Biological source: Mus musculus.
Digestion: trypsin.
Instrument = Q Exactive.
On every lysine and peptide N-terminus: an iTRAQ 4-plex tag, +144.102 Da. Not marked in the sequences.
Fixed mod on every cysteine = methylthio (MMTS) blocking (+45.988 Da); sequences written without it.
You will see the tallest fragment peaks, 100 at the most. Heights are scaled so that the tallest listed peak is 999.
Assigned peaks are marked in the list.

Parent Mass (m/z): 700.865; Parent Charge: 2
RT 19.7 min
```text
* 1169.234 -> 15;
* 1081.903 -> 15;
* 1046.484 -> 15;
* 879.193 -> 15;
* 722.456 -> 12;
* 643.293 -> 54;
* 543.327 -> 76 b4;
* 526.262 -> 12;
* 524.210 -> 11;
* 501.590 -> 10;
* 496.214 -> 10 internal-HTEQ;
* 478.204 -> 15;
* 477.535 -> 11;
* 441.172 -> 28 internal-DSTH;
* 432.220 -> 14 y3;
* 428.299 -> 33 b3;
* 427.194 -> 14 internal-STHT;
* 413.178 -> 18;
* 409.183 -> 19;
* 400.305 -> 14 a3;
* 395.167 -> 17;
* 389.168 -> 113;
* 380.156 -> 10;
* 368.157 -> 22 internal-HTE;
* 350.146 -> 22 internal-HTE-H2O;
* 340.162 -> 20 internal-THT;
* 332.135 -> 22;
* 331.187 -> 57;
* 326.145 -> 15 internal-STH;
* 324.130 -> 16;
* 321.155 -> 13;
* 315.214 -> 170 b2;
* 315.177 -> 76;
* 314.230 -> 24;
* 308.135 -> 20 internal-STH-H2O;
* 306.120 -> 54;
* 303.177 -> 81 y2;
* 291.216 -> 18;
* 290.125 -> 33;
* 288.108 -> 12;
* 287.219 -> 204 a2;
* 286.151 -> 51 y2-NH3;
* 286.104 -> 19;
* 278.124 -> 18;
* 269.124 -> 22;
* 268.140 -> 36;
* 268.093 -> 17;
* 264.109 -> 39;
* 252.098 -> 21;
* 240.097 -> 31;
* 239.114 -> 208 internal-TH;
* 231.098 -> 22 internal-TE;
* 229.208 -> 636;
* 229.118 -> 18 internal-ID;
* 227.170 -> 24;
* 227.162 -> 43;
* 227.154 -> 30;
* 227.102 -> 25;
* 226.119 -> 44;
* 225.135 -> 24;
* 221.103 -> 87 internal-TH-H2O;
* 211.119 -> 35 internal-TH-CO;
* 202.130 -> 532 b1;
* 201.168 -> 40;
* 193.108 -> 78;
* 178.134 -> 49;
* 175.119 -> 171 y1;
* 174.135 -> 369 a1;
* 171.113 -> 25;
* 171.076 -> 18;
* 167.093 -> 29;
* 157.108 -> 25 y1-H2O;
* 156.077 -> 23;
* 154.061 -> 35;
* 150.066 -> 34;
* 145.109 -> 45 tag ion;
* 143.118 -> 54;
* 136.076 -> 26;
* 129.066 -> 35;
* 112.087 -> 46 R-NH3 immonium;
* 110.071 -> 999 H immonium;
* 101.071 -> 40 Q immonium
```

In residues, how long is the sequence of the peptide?
Residues: 11.

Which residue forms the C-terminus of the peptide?
Residue: arginine (R).

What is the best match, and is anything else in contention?
GIIDSTHTEQR - 99%

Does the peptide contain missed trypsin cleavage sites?
The peptide contains none.

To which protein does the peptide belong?
Plasma membrane calcium-transporting ATPase 2 (Atp2b2, Q9R0K7), residues 757 to 767.